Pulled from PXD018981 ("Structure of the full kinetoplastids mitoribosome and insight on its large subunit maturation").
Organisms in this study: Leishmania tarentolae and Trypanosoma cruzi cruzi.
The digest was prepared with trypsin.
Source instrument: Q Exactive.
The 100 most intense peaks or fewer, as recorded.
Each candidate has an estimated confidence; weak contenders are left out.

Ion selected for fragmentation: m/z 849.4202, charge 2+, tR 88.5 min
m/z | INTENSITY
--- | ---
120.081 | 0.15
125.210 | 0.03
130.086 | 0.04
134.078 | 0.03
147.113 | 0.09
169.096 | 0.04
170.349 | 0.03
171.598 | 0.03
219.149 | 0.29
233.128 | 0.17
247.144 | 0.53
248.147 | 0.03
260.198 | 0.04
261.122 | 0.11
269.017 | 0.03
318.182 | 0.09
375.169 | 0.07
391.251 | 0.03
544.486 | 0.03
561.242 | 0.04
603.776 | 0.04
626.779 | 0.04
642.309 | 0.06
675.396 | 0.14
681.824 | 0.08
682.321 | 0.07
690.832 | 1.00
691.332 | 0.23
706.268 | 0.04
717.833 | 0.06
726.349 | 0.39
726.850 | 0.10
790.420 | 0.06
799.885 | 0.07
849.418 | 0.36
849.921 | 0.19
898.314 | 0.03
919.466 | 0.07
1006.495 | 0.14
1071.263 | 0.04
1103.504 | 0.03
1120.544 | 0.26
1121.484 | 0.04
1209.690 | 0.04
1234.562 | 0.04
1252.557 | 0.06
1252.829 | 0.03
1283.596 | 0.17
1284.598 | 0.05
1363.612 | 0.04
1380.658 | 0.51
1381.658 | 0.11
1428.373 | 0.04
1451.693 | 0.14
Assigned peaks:
- 147.113: y1 +K
- 260.198: y2 +I
- 675.396: y6
- 790.420: y7 +D
- 919.466: y8 +E
- 1006.495: y9 +S
- 1120.544: y10 +N
- 1283.596: y11 +Y
- 642.309: y11^2
- 1380.658: y12 +P
- 690.832: y12^2
- 1451.693: y13 +A
- 726.349: y13^2
- 799.885: y14^2 +F
- 247.144: b2 +VF
- 318.182: b3 +A
- 130.086: y1-NH3
- 1103.504: y10-NH3
- 681.824: y12-H2O^2
- 717.833: y13-NH3^2
- 219.149: a2
- 849.418: p^2
- 169.096: int AP
- 233.128: int PY-CO
- 261.122: int PY
- 375.169: int PYN
- 706.268: int PYNSED
- 120.081: F immonium
- 248.147: b2 isotope
- 682.321: y12-H2O^2 isotope
- 691.332: y12^2 isotope
- 726.850: y13^2 isotope
- 849.921: p^2 isotope
- 1284.598: y11 isotope
- 1381.658: y12 isotope
Peptide: VFAPYNSEDARGMIK, 99%
Modifications: none
Formula: C75H116N20O23S
Mass error: +0.9 ppm
Share of listed intensity explained: 90%
Cleavages seen: 11 of 14
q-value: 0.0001
Measured neutral mass: 1696.826 Da
Stretches of unproven order: A10-M13